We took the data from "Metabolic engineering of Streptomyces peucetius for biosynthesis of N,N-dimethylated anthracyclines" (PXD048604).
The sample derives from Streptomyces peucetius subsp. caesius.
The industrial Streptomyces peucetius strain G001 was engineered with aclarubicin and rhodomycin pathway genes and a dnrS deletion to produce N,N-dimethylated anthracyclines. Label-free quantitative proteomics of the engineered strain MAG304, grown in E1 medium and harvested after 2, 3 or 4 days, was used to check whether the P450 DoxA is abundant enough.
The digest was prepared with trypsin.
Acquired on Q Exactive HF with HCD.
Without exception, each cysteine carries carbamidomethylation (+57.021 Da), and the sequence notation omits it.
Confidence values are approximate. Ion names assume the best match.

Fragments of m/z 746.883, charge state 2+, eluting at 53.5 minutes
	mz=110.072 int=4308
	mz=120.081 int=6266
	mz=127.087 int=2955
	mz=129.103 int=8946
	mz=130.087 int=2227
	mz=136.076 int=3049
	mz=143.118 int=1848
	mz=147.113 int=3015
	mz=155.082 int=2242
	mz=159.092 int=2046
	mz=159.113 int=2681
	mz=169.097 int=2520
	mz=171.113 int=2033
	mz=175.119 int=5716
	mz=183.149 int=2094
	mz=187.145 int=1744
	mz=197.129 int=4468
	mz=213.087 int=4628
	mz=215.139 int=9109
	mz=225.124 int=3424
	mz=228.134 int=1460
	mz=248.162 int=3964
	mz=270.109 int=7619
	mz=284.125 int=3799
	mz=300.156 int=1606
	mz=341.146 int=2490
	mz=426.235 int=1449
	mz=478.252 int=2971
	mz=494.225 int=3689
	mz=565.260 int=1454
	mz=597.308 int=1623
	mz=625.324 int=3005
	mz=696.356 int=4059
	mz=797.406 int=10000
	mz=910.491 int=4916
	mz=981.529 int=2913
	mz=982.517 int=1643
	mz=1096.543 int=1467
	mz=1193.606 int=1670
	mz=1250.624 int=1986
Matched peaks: 147.11 y1 +K | 248.16 y2 +T | 478.25 y4 +TE | 625.32 y5 +F | 910.49 y8 +LTA | 981.53 y9 +A | 1193.61 y11 +PD | 597.31 y11^2 | 1250.62 y12 +G | 300.16 b3 +ELG | 696.36 b7 | 797.41 b8 +T | 129.10 y1-18 | 130.09 y1-17 | 225.12 b2-18 | 494.23 b5-18 | 565.26 b6-18 | 215.14 a2 | 127.09 int(GP-28) | 143.12 int(LG-28) | 155.08 int(GP) | 171.11 int(LG) | 213.09 int(PD) | 270.11 int(GPD) | 284.13 int(PDA) | 341.15 int(GPDA) | 120.08 F immonium
Proposed sequence: ELGPDALTAFTETK
Confidence: 0.99
Modified residues: none | Chemical formula: C66H105N15O24 | Monoisotopic mass: 1491.7457 Da | Bonds covered: 10 of 13 | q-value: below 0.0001 | Species: Streptomyces peucetius